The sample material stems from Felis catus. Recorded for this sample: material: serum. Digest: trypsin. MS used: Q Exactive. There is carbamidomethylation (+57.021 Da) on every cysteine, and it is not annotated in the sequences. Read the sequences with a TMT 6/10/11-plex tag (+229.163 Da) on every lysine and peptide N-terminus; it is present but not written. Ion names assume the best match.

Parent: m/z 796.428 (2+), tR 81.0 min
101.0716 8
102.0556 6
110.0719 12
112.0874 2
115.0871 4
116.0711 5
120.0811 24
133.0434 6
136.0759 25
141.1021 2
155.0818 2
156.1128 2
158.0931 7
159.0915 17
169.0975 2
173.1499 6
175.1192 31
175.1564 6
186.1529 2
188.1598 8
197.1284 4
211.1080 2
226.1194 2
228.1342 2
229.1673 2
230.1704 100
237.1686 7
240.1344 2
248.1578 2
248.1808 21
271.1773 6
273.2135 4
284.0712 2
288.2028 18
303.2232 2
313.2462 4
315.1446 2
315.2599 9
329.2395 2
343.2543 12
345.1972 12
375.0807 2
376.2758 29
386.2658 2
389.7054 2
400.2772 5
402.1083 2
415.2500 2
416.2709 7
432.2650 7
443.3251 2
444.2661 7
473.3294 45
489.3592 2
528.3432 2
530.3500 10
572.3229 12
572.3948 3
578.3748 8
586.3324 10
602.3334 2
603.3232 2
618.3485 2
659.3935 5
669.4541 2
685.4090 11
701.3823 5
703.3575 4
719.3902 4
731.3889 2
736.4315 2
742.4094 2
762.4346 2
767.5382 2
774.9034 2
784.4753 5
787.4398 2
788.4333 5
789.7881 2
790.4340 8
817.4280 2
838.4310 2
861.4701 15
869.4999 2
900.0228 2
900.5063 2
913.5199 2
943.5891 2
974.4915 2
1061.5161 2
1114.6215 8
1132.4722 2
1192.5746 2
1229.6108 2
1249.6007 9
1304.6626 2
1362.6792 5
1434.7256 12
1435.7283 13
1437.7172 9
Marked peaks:
101.0716 → imm. Q
102.0556 → imm. E
112.0874 → imm. R-NH3
158.0931 → y1-NH3
159.0915 → imm. W
175.1192 → y1
230.1704 → intact tag
271.1773 → y2-NH3
288.2028 → y2
315.2599 → a1
343.2543 → b1
400.2772 → b2
618.3485 → b4
701.3823 → b5-H2O
719.3902 → b5
731.3889 → y5
762.4346 → a6
790.4340 → b6
861.4701 → b7
1192.5746 → y10
1249.6007 → y11
1304.6626 → b10
Rank 1: LGMSTAAWQEIR, probability 99%
PTMs: only the fixed ones
Elemental formula: C67[13C]4H115N18[15N]O20S
Theoretical neutral mass: 1590.8391 Da
Intensity explained: 38%
Bond coverage: 8 of 11
Protein match: Complement C2 (C2, A0ABI7YSI3)
Residues: 570-581
Protein's organism: Felis catus
Order taken from the database: M3-S4, W8-E10